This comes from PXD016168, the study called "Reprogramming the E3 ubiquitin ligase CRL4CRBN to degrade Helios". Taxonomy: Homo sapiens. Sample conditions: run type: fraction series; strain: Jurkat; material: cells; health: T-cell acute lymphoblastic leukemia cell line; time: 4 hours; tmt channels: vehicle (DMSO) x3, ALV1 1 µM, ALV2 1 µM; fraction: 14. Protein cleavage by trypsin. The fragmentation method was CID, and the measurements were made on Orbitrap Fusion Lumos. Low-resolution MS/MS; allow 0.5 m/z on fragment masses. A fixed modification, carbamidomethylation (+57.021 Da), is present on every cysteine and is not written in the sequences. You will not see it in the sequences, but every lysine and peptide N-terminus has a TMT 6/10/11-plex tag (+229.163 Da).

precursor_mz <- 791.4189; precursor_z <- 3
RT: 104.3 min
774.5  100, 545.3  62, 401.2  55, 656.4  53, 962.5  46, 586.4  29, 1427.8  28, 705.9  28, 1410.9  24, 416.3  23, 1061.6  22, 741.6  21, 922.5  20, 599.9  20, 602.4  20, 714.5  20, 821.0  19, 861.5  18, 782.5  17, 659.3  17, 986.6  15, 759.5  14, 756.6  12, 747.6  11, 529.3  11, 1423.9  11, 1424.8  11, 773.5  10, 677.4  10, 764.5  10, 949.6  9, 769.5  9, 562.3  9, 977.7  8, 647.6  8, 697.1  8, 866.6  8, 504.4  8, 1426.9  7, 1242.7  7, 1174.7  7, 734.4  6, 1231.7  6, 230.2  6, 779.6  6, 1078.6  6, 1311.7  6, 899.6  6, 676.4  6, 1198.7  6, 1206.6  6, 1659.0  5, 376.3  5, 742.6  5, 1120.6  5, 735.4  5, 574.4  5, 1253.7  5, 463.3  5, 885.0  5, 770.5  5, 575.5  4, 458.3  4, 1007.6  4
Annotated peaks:
y3 401.2
y4 529.3
y5 586.4
y6 714.5
y7 861.5
y8 962.5
y9 1061.6
y10 1174.7
y19++ 1007.6
b3 545.3
b5 741.6
b7 899.6
b10 1198.7
b10++ 599.9
b11 1311.7
b11++ 656.4
b12 1410.9
b12++ 705.9
b13++ 756.6
b14 1659.0
b16++ 922.5
b17++ 986.6
b11-H2O++ 647.6
b12-H2O++ 697.1
b13-H2O++ 747.6
b14-H2O++ 821.0
b15-H2O++ 885.0
b17-H2O++ 977.7
b5 13C 742.6
Proposed peptide: ESVPVGTGNQLVTFQGQPER
How sure: near certain
Formula: C100[13C]4H167N28[15N]O34; Theoretical neutral mass: 2371.2335 Da; Matched intensity: 57%; Bond coverage: 12 of 19; Protein's organism: Homo sapiens; Measured neutral mass: 2371.235 Da